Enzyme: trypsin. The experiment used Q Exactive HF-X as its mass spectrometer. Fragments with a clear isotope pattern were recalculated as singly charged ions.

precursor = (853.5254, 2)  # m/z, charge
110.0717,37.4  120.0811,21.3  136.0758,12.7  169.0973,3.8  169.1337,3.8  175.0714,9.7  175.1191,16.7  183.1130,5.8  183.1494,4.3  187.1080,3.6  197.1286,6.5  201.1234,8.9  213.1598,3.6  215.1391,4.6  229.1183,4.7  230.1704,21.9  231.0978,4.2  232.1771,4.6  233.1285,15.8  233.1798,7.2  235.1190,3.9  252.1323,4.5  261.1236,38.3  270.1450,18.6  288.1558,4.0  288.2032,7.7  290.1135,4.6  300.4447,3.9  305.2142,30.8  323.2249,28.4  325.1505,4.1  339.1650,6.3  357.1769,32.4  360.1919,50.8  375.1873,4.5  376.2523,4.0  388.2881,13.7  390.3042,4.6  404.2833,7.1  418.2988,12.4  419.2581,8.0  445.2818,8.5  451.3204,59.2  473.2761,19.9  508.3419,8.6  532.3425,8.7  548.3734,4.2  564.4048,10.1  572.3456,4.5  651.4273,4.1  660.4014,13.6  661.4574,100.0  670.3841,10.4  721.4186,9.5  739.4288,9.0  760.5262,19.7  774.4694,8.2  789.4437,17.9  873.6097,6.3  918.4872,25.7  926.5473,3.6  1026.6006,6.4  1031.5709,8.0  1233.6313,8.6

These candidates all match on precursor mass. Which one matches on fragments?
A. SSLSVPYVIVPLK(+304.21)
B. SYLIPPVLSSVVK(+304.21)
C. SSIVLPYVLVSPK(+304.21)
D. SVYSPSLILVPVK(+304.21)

A fits best. b and y ions matched: 8 for A, 1 for B, 4 for C and 2 for D.

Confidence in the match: 0.99
Ion assignments: 661.4574 -> y3; 451.3204 -> y1; 360.1919 -> internal VPY; 357.1769 -> b4-H2O; 305.2142 -> tag ion; 473.2761 -> internal PYVI; 760.5262 -> y4; 270.1450 -> b3-H2O; 136.0758 -> imm Y; 564.4048 -> y2; 175.0714 -> b2; 873.6097 -> y5; 572.3456 -> internal PYVIV; 375.1873 -> b4; 288.1558 -> b3